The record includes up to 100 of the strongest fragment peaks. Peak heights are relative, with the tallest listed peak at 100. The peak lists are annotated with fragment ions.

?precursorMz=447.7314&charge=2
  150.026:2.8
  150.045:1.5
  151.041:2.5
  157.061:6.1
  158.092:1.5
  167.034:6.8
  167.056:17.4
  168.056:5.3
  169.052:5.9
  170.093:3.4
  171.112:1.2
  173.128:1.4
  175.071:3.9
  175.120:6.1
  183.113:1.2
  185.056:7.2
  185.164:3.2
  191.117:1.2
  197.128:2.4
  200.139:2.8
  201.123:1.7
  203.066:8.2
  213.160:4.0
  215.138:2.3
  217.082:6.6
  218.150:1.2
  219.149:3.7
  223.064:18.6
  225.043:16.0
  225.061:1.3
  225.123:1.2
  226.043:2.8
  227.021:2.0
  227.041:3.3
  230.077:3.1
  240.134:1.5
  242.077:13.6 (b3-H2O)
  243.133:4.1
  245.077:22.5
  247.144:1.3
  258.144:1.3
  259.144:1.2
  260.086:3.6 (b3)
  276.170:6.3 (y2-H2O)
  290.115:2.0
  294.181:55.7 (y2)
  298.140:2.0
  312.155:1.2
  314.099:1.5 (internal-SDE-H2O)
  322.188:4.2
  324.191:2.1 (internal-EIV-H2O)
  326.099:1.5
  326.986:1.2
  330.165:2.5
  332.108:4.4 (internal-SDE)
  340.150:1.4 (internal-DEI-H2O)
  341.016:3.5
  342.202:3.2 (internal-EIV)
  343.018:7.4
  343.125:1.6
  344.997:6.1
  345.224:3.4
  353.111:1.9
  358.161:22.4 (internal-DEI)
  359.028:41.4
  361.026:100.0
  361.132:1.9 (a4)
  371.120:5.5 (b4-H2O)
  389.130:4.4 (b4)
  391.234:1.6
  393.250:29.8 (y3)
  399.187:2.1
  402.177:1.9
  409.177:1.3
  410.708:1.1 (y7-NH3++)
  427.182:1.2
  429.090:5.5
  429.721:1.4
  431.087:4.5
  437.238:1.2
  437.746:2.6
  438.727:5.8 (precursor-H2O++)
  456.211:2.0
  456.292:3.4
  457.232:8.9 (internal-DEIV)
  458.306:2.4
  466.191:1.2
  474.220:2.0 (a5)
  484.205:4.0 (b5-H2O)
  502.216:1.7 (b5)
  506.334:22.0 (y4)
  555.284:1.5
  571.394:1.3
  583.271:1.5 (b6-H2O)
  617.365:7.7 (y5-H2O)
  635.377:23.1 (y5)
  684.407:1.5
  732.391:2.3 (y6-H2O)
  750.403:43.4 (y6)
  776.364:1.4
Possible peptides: {"GSDEIVFK": "very strong"}
Modified residues: none
Elemental formula: C40H63N9O14
Precursor error: -1.3 ppm
Intensity explained: 41%
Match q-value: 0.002
Order taken from the database: G1-S2, F7-K8

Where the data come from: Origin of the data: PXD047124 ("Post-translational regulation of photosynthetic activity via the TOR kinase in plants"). The sample analysed here came from Nicotiana benthamiana. The sample: material: leaf. Protease used: trypsin. Setup: Q Exactive, HCD.